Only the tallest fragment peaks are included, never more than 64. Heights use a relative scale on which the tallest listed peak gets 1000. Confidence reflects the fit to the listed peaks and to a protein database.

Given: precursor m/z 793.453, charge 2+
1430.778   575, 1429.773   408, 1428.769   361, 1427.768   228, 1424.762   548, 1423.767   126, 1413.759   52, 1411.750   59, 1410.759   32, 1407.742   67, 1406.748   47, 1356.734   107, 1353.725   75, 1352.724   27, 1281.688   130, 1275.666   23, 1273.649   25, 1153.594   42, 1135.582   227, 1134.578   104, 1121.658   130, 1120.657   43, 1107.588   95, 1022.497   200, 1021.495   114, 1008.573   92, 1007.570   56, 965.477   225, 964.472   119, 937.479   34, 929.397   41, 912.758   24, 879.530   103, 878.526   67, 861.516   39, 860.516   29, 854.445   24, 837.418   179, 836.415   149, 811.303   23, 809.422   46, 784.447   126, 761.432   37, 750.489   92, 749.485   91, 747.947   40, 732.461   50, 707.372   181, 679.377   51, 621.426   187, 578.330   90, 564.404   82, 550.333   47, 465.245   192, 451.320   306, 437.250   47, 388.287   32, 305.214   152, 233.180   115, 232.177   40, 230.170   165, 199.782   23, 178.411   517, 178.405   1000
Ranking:
* [TMTpro]-C[Carbamidomethyl]LEEQGLK[TMTpro] picked at isotope +1 | 90%
PTMs: a TMTpro tag on the N-terminus, carbamidomethylation on C1 and a TMTpro tag on K8; Formula: C56[13C]14H119N13[15N]4O21S; Calculated monoisotopic mass: 1583.8838 Da; Matched intensity: 39%; Cleavages seen: 7 of 7; Observed mass: 1584.891 Da (M+1 peak)
Peak annotations:
- intact tag, 305.214
- a1, 437.250
- y1, 451.320
- b1, 465.245
- a2, 550.333
- y2, 564.404
- b2, 578.330
- y3, 621.426
- a3, 679.377
- b3, 707.372
- y4-NH3, 732.461
- y4, 749.485
- y4 isotope, 750.489
- b4, 836.415
- b4 isotope, 837.418
- y5-H2O, 860.516
- y5-H2O isotope, 861.516
- y5, 878.526
- y5 isotope, 879.530
- b5, 964.472
- b5 isotope, 965.477
- y6, 1007.570
- y6 isotope, 1008.573
- b6, 1021.495
- b6 isotope, 1022.497
- y7, 1120.657
- y7 isotope, 1121.658
- b7, 1134.578
- b7 isotope, 1135.582

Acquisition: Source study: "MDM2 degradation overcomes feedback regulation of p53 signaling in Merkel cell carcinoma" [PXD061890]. Material from Homo sapiens was analysed. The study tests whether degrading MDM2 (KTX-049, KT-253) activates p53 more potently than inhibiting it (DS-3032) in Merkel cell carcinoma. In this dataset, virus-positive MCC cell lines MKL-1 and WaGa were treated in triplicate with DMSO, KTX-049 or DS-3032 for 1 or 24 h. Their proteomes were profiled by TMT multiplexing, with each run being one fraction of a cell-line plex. Digestion enzyme: trypsin. The measurements used Orbitrap Fusion Lumos as the mass spectrometer and HCD for fragmentation.